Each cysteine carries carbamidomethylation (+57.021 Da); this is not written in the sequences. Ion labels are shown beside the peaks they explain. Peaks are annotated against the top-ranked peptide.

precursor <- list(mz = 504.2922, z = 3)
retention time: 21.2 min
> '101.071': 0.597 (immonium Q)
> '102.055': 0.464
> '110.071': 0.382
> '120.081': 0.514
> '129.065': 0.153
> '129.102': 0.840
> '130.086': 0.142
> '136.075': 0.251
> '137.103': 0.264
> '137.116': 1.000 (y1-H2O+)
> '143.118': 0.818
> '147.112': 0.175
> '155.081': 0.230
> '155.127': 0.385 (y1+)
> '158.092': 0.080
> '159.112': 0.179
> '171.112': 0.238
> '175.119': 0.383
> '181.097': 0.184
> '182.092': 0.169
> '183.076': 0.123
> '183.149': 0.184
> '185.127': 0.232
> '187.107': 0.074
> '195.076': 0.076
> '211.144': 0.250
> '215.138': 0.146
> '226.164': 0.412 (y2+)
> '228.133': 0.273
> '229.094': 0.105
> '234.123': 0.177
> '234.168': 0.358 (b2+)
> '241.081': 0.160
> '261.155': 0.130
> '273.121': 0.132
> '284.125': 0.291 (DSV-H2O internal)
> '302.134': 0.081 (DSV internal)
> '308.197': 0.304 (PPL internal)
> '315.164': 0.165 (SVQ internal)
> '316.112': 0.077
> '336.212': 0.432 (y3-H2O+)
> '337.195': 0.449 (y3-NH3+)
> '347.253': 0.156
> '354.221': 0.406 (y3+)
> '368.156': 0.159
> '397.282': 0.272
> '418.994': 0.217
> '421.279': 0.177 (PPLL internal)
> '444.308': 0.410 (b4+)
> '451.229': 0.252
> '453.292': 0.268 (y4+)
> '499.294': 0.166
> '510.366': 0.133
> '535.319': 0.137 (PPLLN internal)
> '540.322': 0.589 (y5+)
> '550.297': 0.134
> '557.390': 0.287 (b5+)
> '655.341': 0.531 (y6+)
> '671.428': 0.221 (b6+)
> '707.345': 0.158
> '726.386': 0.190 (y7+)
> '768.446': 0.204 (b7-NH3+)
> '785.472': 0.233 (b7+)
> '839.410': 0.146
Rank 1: K(+8.01)PPLLNNADSVQAK(+8.01) (0.99)
Mods: a heavy SILAC label on K1 and a heavy SILAC label on K14 | Molecular formula: C53[13C]12H111N15[15N]4O21 | Calculated mass: 1509.8486 Da | Error: +4.1 ppm | Explained intensity: 46% | Bonds covered: 11 of 13 | Source protein: Poly [ADP-ribose] polymerase 1 (PARP1, P09874) | Residues: 748-761 | Observed mass: 1509.855 Da

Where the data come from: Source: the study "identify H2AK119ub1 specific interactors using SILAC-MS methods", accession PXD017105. This one is from Homo sapiens. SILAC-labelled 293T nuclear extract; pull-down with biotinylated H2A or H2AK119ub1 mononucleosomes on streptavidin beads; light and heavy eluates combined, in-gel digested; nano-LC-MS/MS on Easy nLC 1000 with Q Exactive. The sample was digested using trypsin. Spectra from Q Exactive, fragmentation method HCD.